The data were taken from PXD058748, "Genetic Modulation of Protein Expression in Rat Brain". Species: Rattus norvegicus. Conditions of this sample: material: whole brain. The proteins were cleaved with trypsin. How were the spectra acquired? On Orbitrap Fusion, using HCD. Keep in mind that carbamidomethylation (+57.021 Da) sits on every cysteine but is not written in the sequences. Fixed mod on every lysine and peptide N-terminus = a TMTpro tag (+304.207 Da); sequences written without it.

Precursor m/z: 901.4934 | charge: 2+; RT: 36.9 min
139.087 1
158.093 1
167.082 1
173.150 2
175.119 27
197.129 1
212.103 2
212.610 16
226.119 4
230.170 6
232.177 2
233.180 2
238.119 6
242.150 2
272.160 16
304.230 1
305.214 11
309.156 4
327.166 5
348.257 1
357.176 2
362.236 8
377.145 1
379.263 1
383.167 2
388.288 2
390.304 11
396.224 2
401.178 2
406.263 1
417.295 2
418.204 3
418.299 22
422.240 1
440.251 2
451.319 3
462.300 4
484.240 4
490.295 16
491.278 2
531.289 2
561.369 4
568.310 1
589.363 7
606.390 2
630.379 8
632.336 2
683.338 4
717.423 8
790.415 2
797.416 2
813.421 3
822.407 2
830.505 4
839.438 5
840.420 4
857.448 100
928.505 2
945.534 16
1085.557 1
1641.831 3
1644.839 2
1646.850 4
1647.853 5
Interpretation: GQVQLDPQTLQDR
Assignment confidence: 0.99
Modified residues: only the fixed ones
Chemical formula: C70[13C]7H129N21[15N]2O26
Calculated mass: 1800.9655 Da
Precursor error: +3.8 ppm
Bond coverage: 10 of 12
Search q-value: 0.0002
Residues the ladder does not order: P7-Q8, Q11-D12
What each peak is:
139.087 1 none
158.093 1 y(1)-NH3+
167.082 1 none
173.150 2 none
175.119 27 y(1)+
197.129 1 none
212.103 2 none
212.610 16 none
226.119 4 int. PQ
230.170 6 none
232.177 2 none
233.180 2 none
238.119 6 none
242.150 2 int. QL
272.160 16 none
304.230 1 none
305.214 11 tag ion
309.156 4 int. PQT-H2O
327.166 5 int. PQT
348.257 1 none
357.176 2 int. QLD
362.236 8 b(1)+
377.145 1 none
379.263 1 none
383.167 2 none
388.288 2 none
390.304 11 none
396.224 2 none
401.178 2 y(3)-NH3+
406.263 1 none
417.295 2 none
418.204 3 y(3)+
418.299 22 none
422.240 1 none
440.251 2 int. PQTL
451.319 3 none
462.300 4 a(2)+
484.240 4 none
490.295 16 b(2)+
491.278 2 none
531.289 2 y(4)+
561.369 4 a(3)+
568.310 1 int. PQTLQ
589.363 7 b(3)+
606.390 2 none
630.379 8 none
632.336 2 y(5)+
683.338 4 int. PQTLQD
717.423 8 b(4)+
790.415 2 none
797.416 2 none
813.421 3 none
822.407 2 none
830.505 4 b(5)+
839.438 5 y(7)-H2O+
840.420 4 y(7)-NH3+
857.448 100 y(7)+
928.505 2 b(6)-NH3+
945.534 16 b(6)+
1085.557 1 y(9)+
1641.831 3 none
1644.839 2 none
1646.850 4 none
1647.853 5 none